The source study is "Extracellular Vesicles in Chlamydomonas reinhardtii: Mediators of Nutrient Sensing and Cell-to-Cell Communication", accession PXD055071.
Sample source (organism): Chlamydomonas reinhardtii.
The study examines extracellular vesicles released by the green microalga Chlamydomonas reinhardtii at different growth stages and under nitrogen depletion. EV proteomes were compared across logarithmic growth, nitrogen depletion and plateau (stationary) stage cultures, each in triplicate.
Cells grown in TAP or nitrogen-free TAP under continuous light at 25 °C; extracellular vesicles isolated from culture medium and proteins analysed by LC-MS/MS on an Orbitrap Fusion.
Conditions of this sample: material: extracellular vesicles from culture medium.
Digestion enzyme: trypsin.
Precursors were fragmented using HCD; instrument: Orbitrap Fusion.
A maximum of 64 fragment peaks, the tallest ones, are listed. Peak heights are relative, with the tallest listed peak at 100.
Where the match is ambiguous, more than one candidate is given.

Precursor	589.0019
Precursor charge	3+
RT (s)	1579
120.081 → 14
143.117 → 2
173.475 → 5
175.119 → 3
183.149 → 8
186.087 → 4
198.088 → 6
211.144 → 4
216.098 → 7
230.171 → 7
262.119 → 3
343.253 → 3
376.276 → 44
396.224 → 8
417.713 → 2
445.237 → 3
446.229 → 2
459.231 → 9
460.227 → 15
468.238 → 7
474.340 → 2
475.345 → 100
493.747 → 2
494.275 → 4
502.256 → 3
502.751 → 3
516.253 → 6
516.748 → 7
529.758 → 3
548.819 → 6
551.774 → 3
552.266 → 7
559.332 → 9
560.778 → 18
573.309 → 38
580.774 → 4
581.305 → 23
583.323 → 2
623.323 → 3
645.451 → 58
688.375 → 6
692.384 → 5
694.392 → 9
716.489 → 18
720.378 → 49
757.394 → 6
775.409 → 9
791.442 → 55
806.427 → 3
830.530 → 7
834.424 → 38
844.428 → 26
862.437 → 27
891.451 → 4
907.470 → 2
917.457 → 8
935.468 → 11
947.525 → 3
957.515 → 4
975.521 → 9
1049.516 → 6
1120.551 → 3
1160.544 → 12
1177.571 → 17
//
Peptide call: (tmt)-DDLFNTNAGIVK(tmt)
Confidence: confident
Alternatives: none close
PTMs: a TMT 6/10/11-plex tag on the N-terminus and a TMT 6/10/11-plex tag on K12; Molecular formula: C73[13C]8H131N17[15N]2O24; Monoisotopic mass: 1763.9823 Da; Mass error: +0.9 ppm; Bond coverage: 10 of 11; From protein: malate dehydrogenase (MDH2, P93106); Taxon: Chlamydomonas reinhardtii
Identified fragments: 120.081 F immonium, 186.087 internal NA, 198.088 internal NT-18, 216.098 internal NT, 230.171 tag ion, 262.119 internal FN, 376.276 y1, 460.227 b2, 475.345 y2, 573.309 b3, 583.323 p-17(3+), 645.451 y4, 692.384 a4, 716.489 y5, 720.378 b4, 806.427 a5, 830.530 y6, 834.424 b5, 907.470 a6, 917.457 b6-18, 935.468 b6, 1049.516 b7, 1120.551 b8, 1160.544 b9-17, 1177.571 b9